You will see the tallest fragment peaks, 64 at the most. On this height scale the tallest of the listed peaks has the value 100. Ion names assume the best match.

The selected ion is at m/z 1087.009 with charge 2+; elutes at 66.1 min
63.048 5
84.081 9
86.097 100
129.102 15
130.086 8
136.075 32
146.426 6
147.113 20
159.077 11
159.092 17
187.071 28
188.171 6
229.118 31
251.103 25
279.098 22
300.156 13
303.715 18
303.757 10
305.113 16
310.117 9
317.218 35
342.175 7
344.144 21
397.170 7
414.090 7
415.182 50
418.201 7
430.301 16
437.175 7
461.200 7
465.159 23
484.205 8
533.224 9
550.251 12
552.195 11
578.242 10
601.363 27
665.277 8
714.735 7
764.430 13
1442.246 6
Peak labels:
- 86.097: immonium L/I
- 415.182: b4
- 317.218: y3
- 136.075: immonium Y
- 229.118: DI internal
- 187.071: b2
- 601.363: y6
- 251.103: YS internal
- 279.098: DY internal
- 344.144: DID internal
- 147.113: y1
- 159.092: immonium W
- 430.301: y4
- 129.102: y1-H2O
- 300.156: b3
- 764.430: y7
- 550.251: a5
- 159.077: a2
- 578.242: b5
- 84.081: immonium K-NH3
- 130.086: y1-NH3
- 665.277: b6
- 397.170: b4-H2O
- 342.175: GNLG internal
Peptide: ADIDYSWDEAATAYGNLGIK, probability 0.99
Mods: none; Calculated monoisotopic mass: 2172.0011 Da; Matched intensity: 77%; Cleavages seen: 10 of 19; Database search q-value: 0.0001; Protein match: Small ribosomal subunit protein uS3 (rpsC, A0A3F3H220); Location: 188-207; Neutral mass: 2172.003 Da; Residues the ladder does not order: A1-D2, W7-A13, G15-N16, G18-I19

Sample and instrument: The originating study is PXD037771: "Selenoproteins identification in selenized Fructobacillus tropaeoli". The material is from Fructobacillus tropaeoli. The proteins were cleaved with trypsin. Setup: Q Exactive HF, HCD.